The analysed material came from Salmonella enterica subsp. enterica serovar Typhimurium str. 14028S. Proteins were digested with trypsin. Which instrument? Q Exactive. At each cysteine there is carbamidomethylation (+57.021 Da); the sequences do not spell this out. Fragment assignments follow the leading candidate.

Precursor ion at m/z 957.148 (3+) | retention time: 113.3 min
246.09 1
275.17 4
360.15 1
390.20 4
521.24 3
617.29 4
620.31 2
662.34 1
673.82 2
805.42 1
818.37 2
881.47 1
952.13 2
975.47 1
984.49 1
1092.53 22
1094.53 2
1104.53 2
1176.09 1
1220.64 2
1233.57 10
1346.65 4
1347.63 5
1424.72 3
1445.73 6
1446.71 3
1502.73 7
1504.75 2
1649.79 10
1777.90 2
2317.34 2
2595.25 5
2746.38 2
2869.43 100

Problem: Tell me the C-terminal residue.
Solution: That is lysine (K).

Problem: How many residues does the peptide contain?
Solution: Peptide length = 25 residues.

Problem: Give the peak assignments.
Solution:
275.17: y3 +GAK
390.20: y4 +N[+0.9840]
521.24: y5 +M
620.31: y6 +V
1092.53: y10
1220.64: y11 +K
1424.72: y13 +GF
246.09: b2 +NM
662.34: b5 +FIR
975.47: b8 +PTD
1104.53: b9 +E
1233.57: b10 +E
617.29: b10^2+
1346.65: b11 +L
673.82: b11^2+
1445.73: b12 +V
1502.73: b13 +G
1649.79: b14 +F
1777.90: b15 +K
2595.25: b22
2869.43: parent
360.15: PDF internal

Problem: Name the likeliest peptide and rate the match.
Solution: NMFIRPTDEELVGFKPDFIVMN[+0.9840]GAK
Chance of being right: 99%

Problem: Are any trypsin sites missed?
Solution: None were missed.